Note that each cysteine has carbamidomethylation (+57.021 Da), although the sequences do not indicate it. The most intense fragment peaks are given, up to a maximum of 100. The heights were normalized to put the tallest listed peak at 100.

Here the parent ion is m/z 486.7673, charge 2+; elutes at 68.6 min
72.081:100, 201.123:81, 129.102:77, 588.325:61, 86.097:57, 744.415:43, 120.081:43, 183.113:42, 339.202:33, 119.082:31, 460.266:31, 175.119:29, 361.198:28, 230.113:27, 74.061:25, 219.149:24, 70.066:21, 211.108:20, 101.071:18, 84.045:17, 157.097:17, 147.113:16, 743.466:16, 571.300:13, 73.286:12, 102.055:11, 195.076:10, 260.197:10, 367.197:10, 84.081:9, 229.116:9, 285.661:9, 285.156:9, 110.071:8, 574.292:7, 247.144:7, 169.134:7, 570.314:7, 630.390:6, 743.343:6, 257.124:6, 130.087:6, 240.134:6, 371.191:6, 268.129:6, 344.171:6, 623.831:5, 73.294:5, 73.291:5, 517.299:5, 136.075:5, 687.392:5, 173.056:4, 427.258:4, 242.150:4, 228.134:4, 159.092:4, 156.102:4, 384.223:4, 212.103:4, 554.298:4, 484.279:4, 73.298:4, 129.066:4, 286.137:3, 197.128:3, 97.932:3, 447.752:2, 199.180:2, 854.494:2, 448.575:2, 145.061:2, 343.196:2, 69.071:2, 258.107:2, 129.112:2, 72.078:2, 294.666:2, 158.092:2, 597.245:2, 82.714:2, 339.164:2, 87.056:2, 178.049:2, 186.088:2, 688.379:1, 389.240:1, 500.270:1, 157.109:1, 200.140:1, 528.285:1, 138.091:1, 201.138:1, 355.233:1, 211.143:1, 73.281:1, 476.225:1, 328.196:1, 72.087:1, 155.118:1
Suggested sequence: EVGVQVWR (0.99)
Elemental formula: C44H69N13O12
Matched intensity: 44%
Observed mass: 971.520 Da
Annotation:
72.081: Imm-V
84.045: Imm-E-H2O
101.071: Imm-Q
102.055: a1
129.112: Imm-R
157.109: y1-H2O
158.092: y1-NH3
159.092: Imm-W
175.119: y1
201.123: a2
211.108: b2-H2O
229.116: b2
268.129: b3-H2O
285.156: internal-GVQ
286.137: b3
294.666: y4++
344.171: y2-NH3
361.198: y2
367.197: b4-H2O
384.223: internal-VGVQ
460.266: y3
570.314: y4-H2O
571.300: y4-NH3
588.325: y4
687.392: y5
744.415: y6

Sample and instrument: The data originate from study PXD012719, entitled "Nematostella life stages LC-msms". Derived from Nematostella vectensis. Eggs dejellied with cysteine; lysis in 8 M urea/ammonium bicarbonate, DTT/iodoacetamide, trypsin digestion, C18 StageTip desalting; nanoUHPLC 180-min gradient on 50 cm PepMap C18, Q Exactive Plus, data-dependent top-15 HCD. The protease used was trypsin. Tandem mass spectra were obtained by HCD.